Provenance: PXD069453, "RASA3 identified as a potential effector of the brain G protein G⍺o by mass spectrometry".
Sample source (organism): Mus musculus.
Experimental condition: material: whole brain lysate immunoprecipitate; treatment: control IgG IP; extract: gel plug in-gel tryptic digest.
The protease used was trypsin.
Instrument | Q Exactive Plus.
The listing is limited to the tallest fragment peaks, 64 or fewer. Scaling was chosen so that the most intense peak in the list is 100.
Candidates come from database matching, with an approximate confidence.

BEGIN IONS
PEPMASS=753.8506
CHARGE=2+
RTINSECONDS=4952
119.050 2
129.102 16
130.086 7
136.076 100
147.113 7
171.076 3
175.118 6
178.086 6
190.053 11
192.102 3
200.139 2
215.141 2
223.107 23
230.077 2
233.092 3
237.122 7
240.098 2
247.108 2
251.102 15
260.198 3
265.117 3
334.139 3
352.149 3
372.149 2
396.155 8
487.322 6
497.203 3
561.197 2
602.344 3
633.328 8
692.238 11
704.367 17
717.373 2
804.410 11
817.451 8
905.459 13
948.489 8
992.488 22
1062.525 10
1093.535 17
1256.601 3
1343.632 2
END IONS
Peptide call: YSYTSTSDDNLLK
Assignment confidence: high
Elemental formula: C65H99N15O26
Monoisotopic mass: 1505.6886 Da
Mass error: -1.3 ppm
Explained intensity: 74%
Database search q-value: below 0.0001
Protein's organism: Mus musculus
Residues the ladder does not order: N10-L11
Fragment matches: 147.113 [y1], 260.198 [y2], 487.322 [y4], 602.344 [y5], 717.373 [y6], 804.410 [y7], 905.459 [y8], 992.488 [y9], 1093.535 [y10], 1256.601 [y11], 1343.632 [y12], 251.102 [b2], 129.102 [y1-H2O], 130.086 [y1-NH3], 233.092 [b2-H2O], 396.155 [b3-H2O], 497.203 [b4-H2O], 223.107 [a2], 230.077 [int(DN)], 237.122 [int(YT-CO)], 247.108 [int(YT-H2O)], 265.117 [int(YT)], 334.139 [int(SYT-H2O)], 352.149 [int(SYT)], 136.076 [imm(Y)]